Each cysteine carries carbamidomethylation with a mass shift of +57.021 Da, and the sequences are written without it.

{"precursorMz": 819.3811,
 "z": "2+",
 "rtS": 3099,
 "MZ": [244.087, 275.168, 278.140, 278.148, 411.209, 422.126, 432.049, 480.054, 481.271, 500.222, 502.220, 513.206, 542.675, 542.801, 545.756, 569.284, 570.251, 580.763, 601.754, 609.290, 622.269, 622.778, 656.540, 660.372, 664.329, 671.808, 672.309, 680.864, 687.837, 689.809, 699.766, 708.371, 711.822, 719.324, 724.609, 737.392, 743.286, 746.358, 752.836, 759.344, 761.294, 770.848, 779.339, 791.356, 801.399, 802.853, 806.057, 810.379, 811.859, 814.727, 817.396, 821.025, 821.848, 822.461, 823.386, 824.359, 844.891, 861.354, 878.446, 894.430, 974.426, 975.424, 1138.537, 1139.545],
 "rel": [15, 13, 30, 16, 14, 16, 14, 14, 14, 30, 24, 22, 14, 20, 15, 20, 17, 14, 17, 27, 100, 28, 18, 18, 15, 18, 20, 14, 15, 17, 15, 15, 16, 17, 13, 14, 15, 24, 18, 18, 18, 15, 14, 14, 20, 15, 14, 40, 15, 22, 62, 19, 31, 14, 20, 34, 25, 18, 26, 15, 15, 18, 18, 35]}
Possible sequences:
#1 RPMDMETIEASVMK	very low
Peak labels: {"278.148": "y2", "500.222": "b4", "622.269": "b11-H2O²⁺", "622.778": "b11-NH3²⁺", "664.329": "y6", "671.808": "b12-H2O²⁺", "672.309": "b12-NH3²⁺", "743.286": "b6-NH3", "810.379": "precursor-H2O²⁺", "861.354": "b7", "878.446": "y8", "974.426": "b8", "1138.537": "y10"}

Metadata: Experimental condition: organism: Macaca fascicularis; material: sperm. Protease used: trypsin. Tandem mass spectra were obtained on timsTOF Pro.